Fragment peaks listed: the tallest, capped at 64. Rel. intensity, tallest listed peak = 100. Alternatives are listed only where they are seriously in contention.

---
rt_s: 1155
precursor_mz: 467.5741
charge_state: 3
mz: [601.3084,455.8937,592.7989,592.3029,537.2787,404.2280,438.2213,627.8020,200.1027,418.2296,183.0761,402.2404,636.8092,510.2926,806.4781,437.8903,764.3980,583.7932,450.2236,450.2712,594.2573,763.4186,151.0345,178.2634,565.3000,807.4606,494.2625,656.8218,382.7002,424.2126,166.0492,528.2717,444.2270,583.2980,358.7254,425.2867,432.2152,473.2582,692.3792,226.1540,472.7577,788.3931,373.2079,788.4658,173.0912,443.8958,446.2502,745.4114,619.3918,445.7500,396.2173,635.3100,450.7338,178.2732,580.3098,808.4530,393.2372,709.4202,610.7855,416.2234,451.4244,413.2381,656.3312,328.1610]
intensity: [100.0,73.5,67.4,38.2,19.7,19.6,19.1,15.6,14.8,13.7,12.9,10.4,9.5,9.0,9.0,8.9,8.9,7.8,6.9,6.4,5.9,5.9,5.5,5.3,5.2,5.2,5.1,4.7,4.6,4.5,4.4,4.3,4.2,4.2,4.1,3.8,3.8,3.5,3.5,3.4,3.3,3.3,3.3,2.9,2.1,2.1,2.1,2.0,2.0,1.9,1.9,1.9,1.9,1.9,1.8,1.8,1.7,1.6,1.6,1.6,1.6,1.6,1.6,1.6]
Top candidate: AQQEHPRPYFK, near certain, 99%
Modified residues: none
Monoisotopic mass: 1399.6997 Da
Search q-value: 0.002
Protein match: NIPA-like protein 2 (NIPAL2, Q9H841)
Residues: 76-86
Taxon: Homo sapiens
Precursor neutral mass: 1399.700 Da
Order not fixed by the main ion series: P6-R7, P8-F10
Ion assignments: {"183.0761": "b2-NH3", "200.1027": "b2", "328.1610": "b3", "404.2280": "y6^2+", "424.2126": "b7^2+", "443.8958": "y10^3+", "472.7577": "y7^2+", "473.2582": "y7^2+ M+1", "528.2717": "y8-H2O^2+", "537.2787": "y8^2+", "592.3029": "y9-H2O^2+", "592.7989": "y9-NH3^2+", "594.2573": "b5", "601.3084": "y9^2+", "627.8020": "b10^2+", "656.3312": "y10-H2O^2+", "656.8218": "y10-NH3^2+"}
Looks chimeric with: KPKAPPPSL (2+, m/z 467.79): b2 226.1540, y4 413.2381, b4 425.2867, y5 510.2926, b6 619.3918, y7 709.4202, y8 806.4781

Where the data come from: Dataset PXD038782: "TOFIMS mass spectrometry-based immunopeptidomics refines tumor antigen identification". The material is from Homo sapiens. Sample conditions: extract: HLA ligand immunoaffinity purification; method: Orbitrap Fusion Lumos DDA. Enzyme field: none; sample not digested. The experiment used CID for fragmentation.